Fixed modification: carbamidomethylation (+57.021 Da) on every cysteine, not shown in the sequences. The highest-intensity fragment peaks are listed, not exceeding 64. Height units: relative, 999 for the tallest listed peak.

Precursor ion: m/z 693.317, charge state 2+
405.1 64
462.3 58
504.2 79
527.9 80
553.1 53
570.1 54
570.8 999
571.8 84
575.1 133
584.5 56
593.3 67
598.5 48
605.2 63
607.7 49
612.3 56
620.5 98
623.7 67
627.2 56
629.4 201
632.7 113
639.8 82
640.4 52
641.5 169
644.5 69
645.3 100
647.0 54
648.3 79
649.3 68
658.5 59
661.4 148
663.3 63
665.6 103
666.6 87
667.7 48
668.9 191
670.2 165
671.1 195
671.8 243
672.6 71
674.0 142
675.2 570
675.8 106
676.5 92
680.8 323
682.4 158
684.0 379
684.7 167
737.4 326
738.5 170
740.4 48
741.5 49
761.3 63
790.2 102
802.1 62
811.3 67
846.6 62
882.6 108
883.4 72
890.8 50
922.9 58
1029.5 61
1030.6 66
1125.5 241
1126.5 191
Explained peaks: y6 (740.4); y7 (811.3); y8 (882.6); y11 (1125.5); b5 (504.2); b6 (575.1); b8 (761.3); prec-H2O^2 (684.0); y8+i (883.4); y11+i (1126.5)
Putative peptide: LM[+15.9949]GGEAADIDYSK
Certainty: probable
Elemental formula: C58H92N14O23S
Calculated monoisotopic mass: 1384.6180 Da
Matched intensity: 17%
Bonds covered: 5 of 12
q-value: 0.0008
From protein: signal-recognition-particle GTPase (KP509_03G060800, A0A8T2V0E2)
Location: 209-221
Species: Ceratopteris richardii
Order taken from the database: L1-M2, G3-E5, I9-K13

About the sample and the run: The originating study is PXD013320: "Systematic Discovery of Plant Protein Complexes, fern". Sampled organism(s): Ceratopteris richardii. Experimental condition: run type: fraction series; material: frond extract; extract: native extract, size exclusion chromatography. Protein digestion was performed with trypsin. MS/MS acquired on Orbitrap Fusion. Expect fragment mass errors of up to 0.5 m/z.